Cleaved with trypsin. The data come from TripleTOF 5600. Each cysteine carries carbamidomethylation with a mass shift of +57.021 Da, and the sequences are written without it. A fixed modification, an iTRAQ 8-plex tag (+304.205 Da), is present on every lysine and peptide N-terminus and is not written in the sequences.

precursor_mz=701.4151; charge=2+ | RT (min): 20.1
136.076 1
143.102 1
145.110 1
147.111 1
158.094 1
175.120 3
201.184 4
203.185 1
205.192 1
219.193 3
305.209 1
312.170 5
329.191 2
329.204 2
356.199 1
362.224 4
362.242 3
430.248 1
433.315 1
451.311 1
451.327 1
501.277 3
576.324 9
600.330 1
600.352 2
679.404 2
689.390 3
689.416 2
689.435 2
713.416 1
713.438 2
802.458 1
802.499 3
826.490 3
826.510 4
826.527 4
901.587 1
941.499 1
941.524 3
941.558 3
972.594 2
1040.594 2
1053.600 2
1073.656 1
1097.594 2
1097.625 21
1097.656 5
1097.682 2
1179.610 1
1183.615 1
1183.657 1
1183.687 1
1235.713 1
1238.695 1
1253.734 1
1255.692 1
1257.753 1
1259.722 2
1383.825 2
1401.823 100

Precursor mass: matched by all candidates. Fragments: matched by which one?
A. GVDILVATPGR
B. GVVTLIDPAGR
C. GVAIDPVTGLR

Final answer: A, GVDILVATPGR.

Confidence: 0.99
Assigned peaks: {"b3+": 576.324, "y3-NH3+": 312.170, "y8+": 826.510, "b5+": 802.499, "y9+": 941.558, "y1+": 175.120, "y5+": 501.277, "y3+": 329.191, "b4+": 689.416, "y6+": 600.352, "y7+": 713.438, "y10+": 1040.594, "b7+": 972.594, "y4+": 430.248, "a2+": 433.315, "b8+": 1073.656, "y1-NH3+": 158.094}